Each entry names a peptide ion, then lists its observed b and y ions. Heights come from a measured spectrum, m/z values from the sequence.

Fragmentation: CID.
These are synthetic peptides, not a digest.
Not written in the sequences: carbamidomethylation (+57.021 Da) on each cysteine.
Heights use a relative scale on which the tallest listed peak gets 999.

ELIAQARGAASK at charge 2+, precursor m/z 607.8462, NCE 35
234.145 Th / 174 = y2
243.134 Th / 261 = b2
305.182 Th / 174 = y3
356.218 Th / 130 = b3
394.722 Th / 87 = y8 2+
427.255 Th / 87 = b4
430.241 Th / 348 = y9 2+
433.241 Th / 130 = y5
486.783 Th / 999 = y10 2+
543.325 Th / 478 = y11 2+
555.314 Th / 43 = b5
589.342 Th / 304 = y6
660.379 Th / 434 = y7
782.452 Th / 174 = b7
788.437 Th / 434 = y8
859.474 Th / 999 = y9
910.510 Th / 217 = b9
972.559 Th / 261 = y10
981.548 Th / 478 = b10
1068.580 Th / 391 = b11
1085.643 Th / 174 = y11

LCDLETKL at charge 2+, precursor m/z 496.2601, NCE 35
245.647 Th / 50 = y4 2+
260.197 Th / 90 = y2
274.122 Th / 320 = b2
361.245 Th / 280 = y3
389.149 Th / 220 = b3
430.713 Th / 240 = b7 2+
439.718 Th / 250 = y7 2+
490.287 Th / 70 = y4
502.233 Th / 30 = b4
603.371 Th / 190 = y5
631.276 Th / 200 = b5
718.398 Th / 999 = y6
732.323 Th / 190 = b6
860.418 Th / 130 = b7
878.429 Th / 210 = y7

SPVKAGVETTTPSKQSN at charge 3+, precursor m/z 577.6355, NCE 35
284.160 Th / 42 = b3
330.669 Th / 312 = y6 2+
381.193 Th / 83 = y7 2+
384.716 Th / 21 = b8 2+
412.255 Th / 62 = b4
435.240 Th / 62 = b9 2+
476.246 Th / 166 = y4
482.241 Th / 21 = y9 2+
483.293 Th / 21 = b5
485.764 Th / 166 = b10 2+
536.288 Th / 749 = b11 2+
540.314 Th / 42 = b6
546.762 Th / 83 = y10 2+
563.278 Th / 62 = y5
628.330 Th / 42 = b13 2+
639.382 Th / 21 = b7
660.331 Th / 999 = y6
692.378 Th / 83 = b14 2+
756.407 Th / 270 = b15 2+
761.379 Th / 125 = y7
768.425 Th / 42 = b8
799.923 Th / 187 = b16 2+
862.427 Th / 21 = y8
869.473 Th / 42 = b9
970.520 Th / 42 = b10
1071.568 Th / 125 = b11

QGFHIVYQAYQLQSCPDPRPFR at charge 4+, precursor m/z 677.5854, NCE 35
235.611 Th / 10 = b4 2+
292.153 Th / 70 = b5 2+
336.701 Th / 779 = y5 2+
341.687 Th / 10 = b6 2+
419.240 Th / 40 = y3
420.536 Th / 20 = y10 3+
423.219 Th / 10 = b7 2+
442.741 Th / 90 = y7 2+
458.231 Th / 60 = y11 3+
470.215 Th / 20 = b4
487.248 Th / 160 = b8 2+
500.917 Th / 100 = y12 3+
522.767 Th / 629 = b9 2+
566.272 Th / 559 = y9 2+
578.951 Th / 80 = y14 3+
583.299 Th / 40 = b5
604.298 Th / 280 = b10 2+
621.637 Th / 220 = y15 3+
630.301 Th / 999 = y10 2+
668.328 Th / 609 = b11 2+
672.394 Th / 110 = y5
682.367 Th / 30 = b6
686.843 Th / 509 = y11 2+
709.014 Th / 30 = y17 3+
724.870 Th / 480 = b12 2+
746.709 Th / 20 = y18 3+
750.872 Th / 739 = y12 2+
787.421 Th / 20 = y6
788.899 Th / 300 = b13 2+
792.395 Th / 10 = y19 3+
832.415 Th / 509 = b14 2+
841.418 Th / 10 = y20 3+
845.074 Th / 30 = b21 3+
845.430 Th / 90 = b7
860.425 Th / 30 = y21 3+
867.923 Th / 240 = y14 2+
884.474 Th / 10 = y7
912.430 Th / 80 = b15 2+
931.952 Th / 30 = y15 2+
973.489 Th / 60 = b8
1013.484 Th / 40 = y16 2+
1018.470 Th / 240 = b17 2+
1044.526 Th / 170 = b9
1207.589 Th / 50 = b10

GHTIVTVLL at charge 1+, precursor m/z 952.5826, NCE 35
409.219 Th / 20 = b4
508.288 Th / 100 = b5
609.336 Th / 90 = b6
708.404 Th / 819 = b7
758.502 Th / 20 = y7
821.488 Th / 999 = b8

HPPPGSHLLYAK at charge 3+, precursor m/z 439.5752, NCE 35
235.119 Th / 60 = b2
355.672 Th / 90 = b7 2+
372.724 Th / 30 = y6 2+
381.213 Th / 20 = y3
412.214 Th / 60 = b8 2+
468.756 Th / 30 = b9 2+
493.277 Th / 90 = y9 2+
494.297 Th / 80 = y4
541.803 Th / 280 = y10 2+
550.288 Th / 50 = b10 2+
573.278 Th / 30 = b6
585.806 Th / 60 = b11 2+
590.330 Th / 999 = y11 2+
607.381 Th / 70 = y5
985.547 Th / 30 = y9

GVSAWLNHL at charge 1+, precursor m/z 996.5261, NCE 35
383.204 Th / 90 = y3
496.288 Th / 70 = y4
501.246 Th / 20 = b5
614.330 Th / 40 = b6
682.367 Th / 100 = y5
728.373 Th / 30 = b7
753.404 Th / 60 = y6
840.436 Th / 130 = y7
865.432 Th / 999 = b8

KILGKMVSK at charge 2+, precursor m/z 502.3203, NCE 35
147.113 Th / 30 = y1
234.145 Th / 60 = y2
242.186 Th / 120 = b2
333.213 Th / 30 = y3
336.217 Th / 30 = b6 2+
355.270 Th / 60 = b3
381.731 Th / 70 = y7 2+
385.751 Th / 30 = b7 2+
412.292 Th / 20 = b4
429.267 Th / 140 = b8 2+
438.273 Th / 370 = y8 2+
464.254 Th / 120 = y4
540.387 Th / 70 = b5
592.349 Th / 50 = y5
649.370 Th / 320 = y6
671.427 Th / 40 = b6
762.454 Th / 999 = y7
770.496 Th / 130 = b7
857.528 Th / 210 = b8
875.538 Th / 579 = y8

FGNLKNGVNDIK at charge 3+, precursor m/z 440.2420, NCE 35
130.602 Th / 30 = y2 2+
147.113 Th / 70 = y1
205.097 Th / 100 = b2
245.137 Th / 30 = y4 2+
260.197 Th / 679 = y2
280.663 Th / 100 = b5 2+
294.671 Th / 70 = y5 2+
319.140 Th / 50 = b3
323.182 Th / 80 = y6 2+
337.685 Th / 120 = b6 2+
366.195 Th / 90 = b7 2+
375.224 Th / 130 = y3
380.203 Th / 100 = y7 2+
415.730 Th / 999 = b8 2+
432.224 Th / 170 = b4
444.251 Th / 10 = y8 2+
472.751 Th / 120 = b9 2+
489.267 Th / 919 = y4
500.793 Th / 90 = y9 2+
530.265 Th / 809 = b10 2+
557.814 Th / 110 = y10 2+
560.319 Th / 160 = b5
586.807 Th / 210 = b11 2+
588.335 Th / 170 = y5
645.357 Th / 180 = y6
674.362 Th / 60 = b6
731.383 Th / 40 = b7
759.400 Th / 20 = y7
830.452 Th / 20 = b8

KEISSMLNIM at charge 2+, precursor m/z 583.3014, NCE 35
258.145 Th / 10 = b2
263.142 Th / 110 = y2
371.229 Th / 150 = b3
377.185 Th / 60 = y3
395.212 Th / 20 = b7 2+
452.234 Th / 190 = b8 2+
458.261 Th / 60 = b4
490.269 Th / 130 = y4
508.776 Th / 999 = b9 2+
545.293 Th / 60 = b5
621.310 Th / 40 = y5
676.333 Th / 150 = b6
708.342 Th / 30 = y6
789.417 Th / 220 = b7
795.374 Th / 80 = y7
903.460 Th / 490 = b8
908.458 Th / 20 = y8
1016.544 Th / 420 = b9

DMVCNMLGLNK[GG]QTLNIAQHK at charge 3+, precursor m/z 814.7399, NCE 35
247.075 Th / 90 = b2
284.172 Th / 30 = y2
346.143 Th / 80 = b3
355.701 Th / 10 = y6 2+
412.230 Th / 30 = y3
462.767 Th / 20 = y8 2+
483.267 Th / 90 = y4
506.174 Th / 50 = b4
526.796 Th / 20 = y9 2+
596.352 Th / 50 = y5
620.217 Th / 30 = b5
647.865 Th / 80 = y10 2+
695.817 Th / 30 = b11 2+
704.886 Th / 170 = y11 2+
710.394 Th / 140 = y6
751.257 Th / 190 = b6
759.847 Th / 40 = b12 2+
761.428 Th / 130 = y12 2+
789.939 Th / 999 = y13 2+
823.478 Th / 50 = y7
846.481 Th / 410 = y14 2+
864.341 Th / 60 = b7
866.913 Th / 30 = b14 2+
912.001 Th / 210 = y15 2+
921.363 Th / 30 = b8
923.934 Th / 20 = b15 2+
924.526 Th / 110 = y8
969.023 Th / 549 = y16 2+
980.476 Th / 20 = b16 2+
1015.995 Th / 20 = b17 2+
1034.447 Th / 40 = b9
1049.038 Th / 639 = y17 2+
1052.585 Th / 50 = y9
1080.024 Th / 30 = b18 2+
1098.572 Th / 310 = y18 2+
1148.490 Th / 40 = b10
1390.628 Th / 10 = b11
1408.766 Th / 10 = y11

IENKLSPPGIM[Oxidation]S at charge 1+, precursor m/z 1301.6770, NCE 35
520.244 Th / 60 = y5
598.356 Th / 30 = b5
617.296 Th / 999 = y6
685.388 Th / 50 = b6
704.328 Th / 180 = y7
782.441 Th / 50 = b7
817.412 Th / 20 = y8
936.515 Th / 40 = b9
945.507 Th / 30 = y9
1049.599 Th / 310 = b10
1059.550 Th / 150 = y10
1196.634 Th / 170 = b11

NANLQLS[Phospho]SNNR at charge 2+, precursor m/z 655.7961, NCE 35
186.087 Th / 30 = b2
289.162 Th / 100 = y2
300.130 Th / 220 = b3
329.121 Th / 40 = y5 2+
385.663 Th / 120 = y6 2+
403.205 Th / 150 = y3
413.214 Th / 999 = b4
449.693 Th / 130 = y7 2+
490.237 Th / 290 = y4
506.235 Th / 120 = y8 2+
541.273 Th / 390 = b5
563.256 Th / 410 = y9 2+
598.775 Th / 649 = y10 2+
770.319 Th / 679 = y6
821.355 Th / 10 = b7
898.378 Th / 130 = y7
908.387 Th / 40 = b8
1011.462 Th / 410 = y8
1022.430 Th / 60 = b9
1125.505 Th / 170 = y9
1136.473 Th / 60 = b10